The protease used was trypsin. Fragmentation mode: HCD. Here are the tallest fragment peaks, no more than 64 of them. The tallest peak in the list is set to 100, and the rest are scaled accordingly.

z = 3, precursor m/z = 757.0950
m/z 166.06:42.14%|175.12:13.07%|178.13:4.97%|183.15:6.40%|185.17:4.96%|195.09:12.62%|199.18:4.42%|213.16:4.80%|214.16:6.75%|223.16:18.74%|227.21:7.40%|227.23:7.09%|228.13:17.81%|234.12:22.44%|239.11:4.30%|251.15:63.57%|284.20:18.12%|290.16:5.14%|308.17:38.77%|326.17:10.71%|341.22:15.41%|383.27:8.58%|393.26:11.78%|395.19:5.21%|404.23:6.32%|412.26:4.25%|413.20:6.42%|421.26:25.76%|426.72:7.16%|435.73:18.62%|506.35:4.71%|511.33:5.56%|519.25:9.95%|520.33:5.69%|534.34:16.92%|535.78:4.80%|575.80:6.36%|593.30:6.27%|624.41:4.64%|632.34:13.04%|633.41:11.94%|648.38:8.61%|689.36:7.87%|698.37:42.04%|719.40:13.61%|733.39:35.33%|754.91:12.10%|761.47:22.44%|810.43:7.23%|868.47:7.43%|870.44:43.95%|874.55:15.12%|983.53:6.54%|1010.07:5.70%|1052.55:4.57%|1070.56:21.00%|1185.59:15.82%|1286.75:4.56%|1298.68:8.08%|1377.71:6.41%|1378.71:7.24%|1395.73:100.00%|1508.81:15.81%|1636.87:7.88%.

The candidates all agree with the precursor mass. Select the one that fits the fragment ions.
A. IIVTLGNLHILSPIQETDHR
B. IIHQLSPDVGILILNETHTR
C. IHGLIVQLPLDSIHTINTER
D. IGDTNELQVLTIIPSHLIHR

IHGLIVQLPLDSIHTINTER (C). b and y ions matched to peaks: 1 for A, 5 for B, 27 for C and 1 for D.

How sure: 0.99
Fragment ions:
y12 1395.73
b2 251.15
y7 870.44
y12++ 698.37
b3 308.17
y6 733.39
b4 421.26
b7 761.47
y9 1070.56
a2 223.16
y7++ 435.73
int GLI 284.20
int VQ 228.13
b5 534.34
y10 1185.59
y13 1508.81
int IVQ 341.22
b8 874.55
y19+++ 719.40
y1 175.12
y5 632.34
int HG 195.09
y13++ 754.91
b6 633.41
a4 393.26
int PLD 326.17
y4 519.25
int GLIV 383.27
y11 1298.68
y14 1636.87
y12-H2O++ 689.36
y15++ 868.47
y12-NH3 1378.71
y14-NH3++ 810.43
y7-H2O++ 426.72
y8 983.53
int PLDS 413.20
y12-H2O 1377.71
y10++ 593.30
y18++ 1010.07
b3-H2O 290.16
int IV-CO 185.17
y9++ 535.78
int IV 213.16
a5 506.35
y9-H2O 1052.55
b12 1286.75
int HT 239.11